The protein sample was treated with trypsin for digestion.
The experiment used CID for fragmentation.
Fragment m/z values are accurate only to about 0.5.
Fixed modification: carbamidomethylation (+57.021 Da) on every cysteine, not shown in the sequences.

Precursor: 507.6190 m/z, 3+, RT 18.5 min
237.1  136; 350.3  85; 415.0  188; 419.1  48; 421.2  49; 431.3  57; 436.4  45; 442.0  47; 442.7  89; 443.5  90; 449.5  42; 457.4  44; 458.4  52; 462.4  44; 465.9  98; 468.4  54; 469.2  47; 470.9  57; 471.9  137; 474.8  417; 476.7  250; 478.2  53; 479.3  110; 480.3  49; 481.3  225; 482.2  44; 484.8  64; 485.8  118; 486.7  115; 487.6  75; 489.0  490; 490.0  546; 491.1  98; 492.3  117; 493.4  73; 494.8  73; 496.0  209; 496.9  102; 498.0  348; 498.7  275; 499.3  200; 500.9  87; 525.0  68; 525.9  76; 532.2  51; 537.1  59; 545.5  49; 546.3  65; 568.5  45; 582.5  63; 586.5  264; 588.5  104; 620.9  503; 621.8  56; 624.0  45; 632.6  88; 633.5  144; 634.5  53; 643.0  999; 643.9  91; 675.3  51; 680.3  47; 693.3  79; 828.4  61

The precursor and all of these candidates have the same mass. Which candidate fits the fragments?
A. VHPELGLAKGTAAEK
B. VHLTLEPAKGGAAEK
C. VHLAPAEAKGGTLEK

Final answer: B, VHLTLEPAKGGAAEK. Count the b and y ions that match: 3 for A, 12 for B and 7 for C.

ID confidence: confident, 99%
Assignments: b2 237.1, b3 350.3, y9^2+ 415.0, b8^2+ 431.3, y14^3+ 474.8, y10^2+ 479.3, y6 532.2, b5-H2O 546.3, y12^2+ 586.5, y13^2+ 643.0, b6 693.3, y9 828.4